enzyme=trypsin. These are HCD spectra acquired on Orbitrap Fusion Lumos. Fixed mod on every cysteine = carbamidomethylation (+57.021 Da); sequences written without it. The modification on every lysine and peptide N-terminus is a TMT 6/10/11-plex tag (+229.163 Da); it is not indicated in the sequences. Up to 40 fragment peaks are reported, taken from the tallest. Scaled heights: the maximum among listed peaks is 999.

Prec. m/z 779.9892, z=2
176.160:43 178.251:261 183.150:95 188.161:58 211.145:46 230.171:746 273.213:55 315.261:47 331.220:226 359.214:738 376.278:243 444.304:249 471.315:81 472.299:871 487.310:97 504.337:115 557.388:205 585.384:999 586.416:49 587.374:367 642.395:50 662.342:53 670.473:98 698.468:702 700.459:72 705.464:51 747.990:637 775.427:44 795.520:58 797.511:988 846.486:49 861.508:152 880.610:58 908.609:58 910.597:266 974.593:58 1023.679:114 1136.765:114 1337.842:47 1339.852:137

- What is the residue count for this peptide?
  Its length is 9 residues.

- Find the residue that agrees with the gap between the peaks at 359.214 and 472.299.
  The peaks are 113.085 apart, matching leucine or isoleucine (L/I) with residue mass 113.084.

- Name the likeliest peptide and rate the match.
  EIILPIM[Oxidation]QK (firm)

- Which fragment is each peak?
  585.384  b3+
797.511  y5-CH4SO+
472.299  b2+
230.171  tag ion
359.214  b1+
698.468  b4+
747.990  prec-CH4SO++
587.374  y3-CH4SO+
910.597  y6-CH4SO+
444.304  a2+
376.278  y1+
331.220  a1+
557.388  a3+
861.508  y5+
504.337  y2+
1136.765  y8-CH4SO+
1023.679  y7-CH4SO+
670.473  a4+
487.310  y2-NH3+
183.150  internal-LP-CO
700.459  y4-CH4SO+
974.593  y6+
795.520  b5+
908.609  b6+
880.610  a6+
211.145  internal-LP

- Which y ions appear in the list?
  y1, y2, y5 and y6.

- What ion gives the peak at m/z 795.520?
  The peak at m/z 795.520 comes from b5+, that is, the first 5 residues (EIILP), charge 1+.

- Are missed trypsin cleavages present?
  No missed sites.

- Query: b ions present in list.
  b1, b2, b3, b4, b5 and b6.